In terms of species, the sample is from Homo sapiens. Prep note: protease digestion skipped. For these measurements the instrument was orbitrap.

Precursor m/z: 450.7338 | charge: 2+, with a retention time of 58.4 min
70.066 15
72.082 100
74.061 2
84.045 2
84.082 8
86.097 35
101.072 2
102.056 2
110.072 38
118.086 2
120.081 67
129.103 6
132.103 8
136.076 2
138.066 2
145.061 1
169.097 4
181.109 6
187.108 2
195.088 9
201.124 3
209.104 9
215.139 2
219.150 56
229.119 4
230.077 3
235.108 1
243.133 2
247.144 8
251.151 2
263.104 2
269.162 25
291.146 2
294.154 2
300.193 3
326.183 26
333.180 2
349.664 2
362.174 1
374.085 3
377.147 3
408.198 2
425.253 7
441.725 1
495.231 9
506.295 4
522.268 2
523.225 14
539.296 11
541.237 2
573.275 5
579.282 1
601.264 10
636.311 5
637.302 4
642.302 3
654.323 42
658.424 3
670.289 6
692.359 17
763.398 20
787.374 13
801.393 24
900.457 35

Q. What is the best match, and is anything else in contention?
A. VFDNVGHL (99%)

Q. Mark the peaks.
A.
- imm V, 72.082
- imm L/I, 86.097
- imm H, 110.072
- imm F, 120.081
- y1, 132.103
- internal GH, 195.088
- a2, 219.150
- internal DN, 230.077
- internal FD-CO, 235.108
- b2, 247.144
- y2-H2O, 251.151
- internal FD, 263.104
- y2, 269.162
- y3, 326.183
- b3, 362.174
- internal FDN, 377.147
- internal NVGH, 408.198
- y4, 425.253
- prec-H2O^2, 441.725
- y5-NH3, 522.268
- y5, 539.296
- y6-H2O, 636.311
- y6-NH3, 637.302
- y6, 654.323
- y7, 801.393
- prec, 900.457

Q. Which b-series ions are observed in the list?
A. b2 and b3.

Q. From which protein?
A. SHC-transforming protein 4 (SHC4, Q6S5L8), residues 586 to 593.

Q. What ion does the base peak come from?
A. The ion at m/z 72.082 is imm V, corresponding to the immonium ion of valine.

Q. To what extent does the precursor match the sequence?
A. We calculate m/z 450.7323, so the error is +3.3 ppm.